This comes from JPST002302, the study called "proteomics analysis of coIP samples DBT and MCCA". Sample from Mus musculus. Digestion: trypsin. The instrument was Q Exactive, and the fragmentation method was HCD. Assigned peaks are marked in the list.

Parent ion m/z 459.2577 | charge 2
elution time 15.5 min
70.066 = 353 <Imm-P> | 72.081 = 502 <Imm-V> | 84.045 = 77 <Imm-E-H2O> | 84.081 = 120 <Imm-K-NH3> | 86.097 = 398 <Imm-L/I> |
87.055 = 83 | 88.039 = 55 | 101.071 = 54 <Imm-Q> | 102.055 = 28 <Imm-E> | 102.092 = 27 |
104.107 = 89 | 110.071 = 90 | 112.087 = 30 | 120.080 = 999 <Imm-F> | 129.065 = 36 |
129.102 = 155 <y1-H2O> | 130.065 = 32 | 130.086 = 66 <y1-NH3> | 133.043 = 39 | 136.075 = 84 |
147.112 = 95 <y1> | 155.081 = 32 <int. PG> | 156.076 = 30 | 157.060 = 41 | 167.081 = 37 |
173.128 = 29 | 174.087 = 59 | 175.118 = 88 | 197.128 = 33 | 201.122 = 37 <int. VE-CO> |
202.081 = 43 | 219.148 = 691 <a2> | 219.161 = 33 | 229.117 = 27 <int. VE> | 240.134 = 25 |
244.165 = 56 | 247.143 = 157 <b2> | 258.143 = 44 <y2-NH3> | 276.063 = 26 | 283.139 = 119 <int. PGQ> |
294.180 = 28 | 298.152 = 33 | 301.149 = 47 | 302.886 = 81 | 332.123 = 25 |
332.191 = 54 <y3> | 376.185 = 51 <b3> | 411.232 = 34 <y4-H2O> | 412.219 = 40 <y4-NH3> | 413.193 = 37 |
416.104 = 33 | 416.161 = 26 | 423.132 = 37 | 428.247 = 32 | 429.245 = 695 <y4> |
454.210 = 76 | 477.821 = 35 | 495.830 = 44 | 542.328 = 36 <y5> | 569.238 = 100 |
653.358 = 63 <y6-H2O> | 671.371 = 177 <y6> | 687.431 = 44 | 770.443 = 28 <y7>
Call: FVEIPGQK
Assignment confidence: near certain
PTMs: none; Molecular formula: C43H68N10O12; Calculated mass: 916.5018 Da; Bonds covered: 6 of 7; Species: Mus musculus; Neutral mass: 916.501 Da; Order taken from the database: G6-Q7